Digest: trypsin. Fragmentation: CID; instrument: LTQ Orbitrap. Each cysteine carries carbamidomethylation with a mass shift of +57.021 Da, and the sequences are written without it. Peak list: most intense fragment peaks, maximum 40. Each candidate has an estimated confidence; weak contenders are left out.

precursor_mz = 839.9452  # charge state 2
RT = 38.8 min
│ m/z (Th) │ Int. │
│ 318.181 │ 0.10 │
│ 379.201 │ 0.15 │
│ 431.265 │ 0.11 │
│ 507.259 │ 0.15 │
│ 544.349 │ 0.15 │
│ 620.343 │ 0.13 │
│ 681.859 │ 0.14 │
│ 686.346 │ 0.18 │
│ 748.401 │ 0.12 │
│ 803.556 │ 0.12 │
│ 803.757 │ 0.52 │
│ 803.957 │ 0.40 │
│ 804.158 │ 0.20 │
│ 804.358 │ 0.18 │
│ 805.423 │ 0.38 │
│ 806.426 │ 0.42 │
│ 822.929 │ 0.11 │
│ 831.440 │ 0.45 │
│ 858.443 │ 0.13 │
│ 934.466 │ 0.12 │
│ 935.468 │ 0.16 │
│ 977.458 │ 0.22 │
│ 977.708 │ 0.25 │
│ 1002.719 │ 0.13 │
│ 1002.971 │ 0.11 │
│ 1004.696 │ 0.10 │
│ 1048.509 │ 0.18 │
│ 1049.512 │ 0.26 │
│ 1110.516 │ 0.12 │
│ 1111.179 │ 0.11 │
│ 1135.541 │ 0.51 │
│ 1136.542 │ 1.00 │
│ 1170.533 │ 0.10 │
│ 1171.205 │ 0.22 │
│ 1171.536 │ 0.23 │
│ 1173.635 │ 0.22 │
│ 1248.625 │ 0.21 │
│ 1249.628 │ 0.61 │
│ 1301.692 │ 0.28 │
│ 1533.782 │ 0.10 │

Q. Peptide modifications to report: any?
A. No, none.

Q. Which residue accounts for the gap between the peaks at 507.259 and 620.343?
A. The two peaks differ by 113.084; this matches leucine or isoleucine (L/I), residue mass 113.084.

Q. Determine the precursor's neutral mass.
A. 1677.876 Da, i.e. (m/z − 1.00728) × 2.

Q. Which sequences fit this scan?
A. FGIILSNEGGALQTMK
Probability: 0.99

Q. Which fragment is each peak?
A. 318.181 is b3 | 379.201 is y3 | 431.265 is b4 | 507.259 is y4 | 544.349 is b5 | 620.343 is y5 | 748.401 is y7 | 805.423 is y8 | 934.466 is y9 | 1048.509 is y10 | 1135.541 is y11 | 1248.625 is y12